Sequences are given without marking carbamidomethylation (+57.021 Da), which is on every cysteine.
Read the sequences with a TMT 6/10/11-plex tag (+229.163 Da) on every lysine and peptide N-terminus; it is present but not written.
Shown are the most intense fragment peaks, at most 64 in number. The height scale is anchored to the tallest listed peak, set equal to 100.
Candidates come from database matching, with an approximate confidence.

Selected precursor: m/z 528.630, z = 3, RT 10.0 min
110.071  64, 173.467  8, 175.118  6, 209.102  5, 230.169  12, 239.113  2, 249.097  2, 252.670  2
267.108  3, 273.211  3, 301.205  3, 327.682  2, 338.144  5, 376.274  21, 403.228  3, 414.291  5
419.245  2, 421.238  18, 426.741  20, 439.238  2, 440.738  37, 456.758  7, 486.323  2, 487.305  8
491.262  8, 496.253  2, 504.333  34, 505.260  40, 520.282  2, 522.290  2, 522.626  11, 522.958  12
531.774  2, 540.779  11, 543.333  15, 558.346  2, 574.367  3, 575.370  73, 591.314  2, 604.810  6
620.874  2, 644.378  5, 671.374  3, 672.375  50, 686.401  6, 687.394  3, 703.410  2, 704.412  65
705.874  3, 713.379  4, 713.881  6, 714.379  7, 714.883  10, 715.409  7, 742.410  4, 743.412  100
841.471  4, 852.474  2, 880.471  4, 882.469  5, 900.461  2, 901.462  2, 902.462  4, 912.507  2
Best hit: AIEEAHEAQK (confident)
Modified residues: only the fixed ones
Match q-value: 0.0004
Identified fragments:
110.071  64 <immonium H>, 173.467  8 <unknown>, 175.118  6 <unknown>, 209.102  5 <int(AH)>, 230.169  12 <cleaved tag>, 239.113  2 <int(HE-CO)>, 249.097  2 <int(HE-H2O)>, 252.670  2 <y2(2+)>
267.108  3 <int(HE)>, 273.211  3 <a1>, 301.205  3 <b1>, 327.682  2 <unknown>, 338.144  5 <int(EAH)>, 376.274  21 <y1>, 403.228  3 <unknown>, 414.291  5 <b2>
419.245  2 <unknown>, 421.238  18 <y5(2+)>, 426.741  20 <unknown>, 439.238  2 <unknown>, 440.738  37 <b6(2+)>, 456.758  7 <y6(2+)>, 486.323  2 <y2-H2O>, 487.305  8 <y2-NH3>
491.262  8 <unknown>, 496.253  2 <b7-H2O(2+)>, 504.333  34 <y2>, 505.260  40 <b7(2+)>, 520.282  2 <unknown>, 522.290  2 <unknown>, 522.626  11 <prec-H2O(3+)>, 522.958  12 <prec-NH3(3+)>
531.774  2 <b8-H2O(2+)>, 540.779  11 <b8(2+)>, 543.333  15 <b3>, 558.346  2 <y3-NH3>, 574.367  3 <unknown>, 575.370  73 <y3>, 591.314  2 <unknown>, 604.810  6 <b9(2+)>
620.874  2 <unknown>, 644.378  5 <a4>, 671.374  3 <unknown>, 672.375  50 <b4>, 686.401  6 <y4-H2O>, 687.394  3 <unknown>, 703.410  2 <unknown>, 704.412  65 <y4>
705.874  3 <unknown>, 713.379  4 <unknown>, 713.881  6 <unknown>, 714.379  7 <unknown>, 714.883  10 <unknown>, 715.409  7 <unknown>, 742.410  4 <unknown>, 743.412  100 <b5>
841.471  4 <y5>, 852.474  2 <a6>, 880.471  4 <b6>, 882.469  5 <unknown>, 900.461  2 <unknown>, 901.462  2 <unknown>, 902.462  4 <unknown>, 912.507  2 <y6>

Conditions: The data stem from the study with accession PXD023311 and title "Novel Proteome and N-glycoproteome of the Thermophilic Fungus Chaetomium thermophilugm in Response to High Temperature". Sample source (organism): Thermochaetoides thermophila. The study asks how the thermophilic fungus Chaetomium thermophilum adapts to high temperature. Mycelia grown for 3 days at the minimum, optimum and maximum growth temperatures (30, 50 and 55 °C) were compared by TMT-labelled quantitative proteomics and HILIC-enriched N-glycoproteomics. Experimental condition: strain: CGMCC 3.17990; material: mycelium; medium: CCM medium; time: 3 days growth; temperature: 30, 50 and 55 °C mixed in one TMT set; fraction: 2. Protein cleavage by trypsin. The instrument was Q Exactive Plus, and the fragmentation method was HCD.